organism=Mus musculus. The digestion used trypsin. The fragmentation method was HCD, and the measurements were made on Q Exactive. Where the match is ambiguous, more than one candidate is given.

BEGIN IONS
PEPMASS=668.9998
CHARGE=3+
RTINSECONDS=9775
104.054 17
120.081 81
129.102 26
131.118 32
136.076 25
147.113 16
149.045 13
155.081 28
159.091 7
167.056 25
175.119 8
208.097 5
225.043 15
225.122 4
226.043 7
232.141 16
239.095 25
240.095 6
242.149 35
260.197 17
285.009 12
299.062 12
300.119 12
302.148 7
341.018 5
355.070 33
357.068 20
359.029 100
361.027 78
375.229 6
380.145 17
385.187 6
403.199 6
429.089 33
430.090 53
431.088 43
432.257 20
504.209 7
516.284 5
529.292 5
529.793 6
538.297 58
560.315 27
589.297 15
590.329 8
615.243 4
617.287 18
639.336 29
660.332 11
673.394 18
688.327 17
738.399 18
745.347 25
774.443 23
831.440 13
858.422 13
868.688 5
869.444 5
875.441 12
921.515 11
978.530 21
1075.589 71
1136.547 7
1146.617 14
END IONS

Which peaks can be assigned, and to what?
{"147.113": "y1 +K", "260.197": "y2 +I", "639.336": "y5 +TYD", "738.399": "y6 +V", "869.444": "y7 +M", "875.441": "b7", "1136.547": "b9 +FN", "129.102": "y1-H2O", "858.422": "b7-NH3", "380.145": "TYD internal", "104.054": "immonium M", "120.081": "immonium F", "136.076": "immonium Y", "159.091": "immonium W"}

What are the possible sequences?
KLFAWDNFNMVTYDIK
Confidence: near certain
Another precursor seems to contribute: LQPDSGFLAPGFTLQTVGR [z=3] - y1 175.119, y2 232.141, b2 242.149, y4 432.257, y5 560.315, b7 745.347, y7 774.443, y8 921.515, y10 1075.589